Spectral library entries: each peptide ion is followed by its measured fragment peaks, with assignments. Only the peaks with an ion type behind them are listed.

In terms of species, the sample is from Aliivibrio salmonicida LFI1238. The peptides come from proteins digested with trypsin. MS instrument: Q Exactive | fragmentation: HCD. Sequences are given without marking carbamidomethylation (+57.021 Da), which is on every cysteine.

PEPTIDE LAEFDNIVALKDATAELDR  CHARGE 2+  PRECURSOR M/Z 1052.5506
157.133 18 a2+
171.113 6 int VA
175.119 54 y1+
185.128 36 b2+
200.139 9 int NI-CO
201.087 13 int AE
228.134 13 int NI
230.077 11 int DN
249.123 6 int EF-CO
259.108 7 int EF-H2O
277.118 5 int EF
284.196 5 int IVA
290.146 6 y2+
314.171 29 b3+
327.202 8 int NIV
343.161 12 int DNI
348.155 6 int AEF
374.134 9 int EFD-H2O
377.145 14 int FDN
392.145 7 int EFD
403.230 20 y3+
463.182 6 int AEFD
490.229 9 int FDNI
506.188 5 int EFDN
532.273 9 y4+
576.266 10 b5+
603.310 12 y5+
651.357 6 y12++
673.280 17 b6-NH3+
690.308 19 b6+
704.357 14 y6+
758.371 10 y7-NH3+
764.919 9 y14++
765.422 10 y14++ 13C
775.394 64 y7+
786.365 11 b7-NH3+
803.392 17 b7+
890.420 51 y8+
895.968 8 y16++
902.460 6 b8+
960.490 6 y17++
960.991 7 y17++ 13C
973.493 5 b9+
1018.515 55 y9+
1044.040 7 prec-NH3++
1131.600 48 y10+
1202.637 99 y11+
1301.706 100 y12+
1311.692 5 b12-H2O+
1414.790 15 y13+
1528.833 12 y14+
1643.862 12 y15+
Reliability: high

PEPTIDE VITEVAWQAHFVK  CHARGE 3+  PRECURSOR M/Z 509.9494
110.072 22 Imm-H
120.081 42 Imm-F
129.102 31 y1-H2O+
130.086 18 y1-NH3+
143.118 10 int VA-CO
147.113 23 y1+
159.092 25 Imm-W
171.113 6 int VA
185.165 100 a2+
187.144 13 int IT-CO
197.128 8 y3++
201.123 14 int EV-CO
203.103 38 int TE-CO
211.108 4 int EV-H2O
213.087 7 int TE-H2O
213.160 23 b2+
215.139 15 int IT
229.118 6 int EV
231.098 79 int TE
246.181 6 y2+
258.124 4 int AW
285.135 8 int HF
330.166 17 int TEV
356.171 6 int AHF
393.250 10 y3+
401.203 4 int TEVA
458.245 4 y7++
493.763 7 y8++
530.309 9 y4+
601.346 13 y5+
712.376 4 y6-NH3+
729.404 12 y6+
915.483 15 y7+
986.521 17 y8+
1085.588 6 y9+
Reliability: high

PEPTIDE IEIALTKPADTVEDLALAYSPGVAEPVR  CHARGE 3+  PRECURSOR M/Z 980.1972
215.139 16 a2+
229.118 6 int VE
230.150 9 int TK
243.134 42 b2+
245.077 4 int ED
254.150 4 int PGV
284.124 9 int PAD
298.212 5 int IAL
300.155 4 int DLA
314.171 8 int EIA
325.187 5 int PGVA
344.145 4 int VED
354.214 9 y3-NH3+
356.217 18 b3+
371.240 36 y3+
399.260 7 a4+
412.735 5 y8++
427.255 29 b4+
454.229 6 int PGVAE
500.281 6 y4+
512.344 4 a5+
540.339 14 b5+
571.321 13 y5+
613.282 4 int PADTVE
623.376 7 b6-H2O+
641.387 8 b6+
670.391 4 y6+
691.383 4 b13++
727.407 9 y7+
739.889 6 b14-H2O++
748.895 40 b14++
769.481 7 b7+
805.438 6 b15++
824.461 97 y8+
840.955 7 b16++
911.494 68 y9+
1052.605 4 b10+
1056.549 4 y10-H2O+
1074.557 100 y10+
1127.582 4 y11-H2O+
1145.595 60 y11+
1153.646 7 b11+
1252.715 4 b12+
1258.678 32 y12+
1329.716 13 y13+
1496.785 18 b14+
Reliability: high

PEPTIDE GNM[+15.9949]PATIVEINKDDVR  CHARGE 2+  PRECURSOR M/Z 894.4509
141.102 3 int PA-CO
155.045 4 b2-NH3+
169.097 5 int PA
172.072 26 b2+
175.119 14 y1+
245.096 7 int M[+15.9949]P
252.134 11 int PAT-H2O
255.109 10 b3-CH4SO+
257.161 3 y2-NH3+
270.145 12 int PAT
274.187 100 y2+
301.097 3 b3-H2O+
302.080 6 b3-NH3+
316.132 4 int M[+15.9949]PA
319.107 33 b3+
383.228 5 int PATI
389.214 15 y3+
423.198 7 b5-CH4SO+
470.172 3 b5-NH3+
482.297 3 int PATIV
487.197 4 b5+
504.241 6 y4+
524.247 4 b6-CH4SO+
570.236 3 b6-H2O+
588.246 3 b6+
611.340 3 int PATIVE
632.337 7 y5+
637.328 5 b7-CH4SO+
651.356 6 y11++
683.318 4 b7-H2O+
701.328 3 b7+
726.394 3 y13-H2O++
735.401 25 y13++
746.379 18 y6+
776.920 6 y14-CH4SO++
808.918 3 y14++
859.463 21 y7+
862.452 30 prec-CH4SO++
885.941 4 prec-NH3++
970.497 5 y8-H2O+
988.506 33 y8+
1087.574 61 y9+
1200.657 29 y10+
1301.708 27 y11+
1372.750 7 y12+
1450.716 5 b14-CH4SO+
1469.797 50 y13+
1514.721 4 b14+
Reliability: high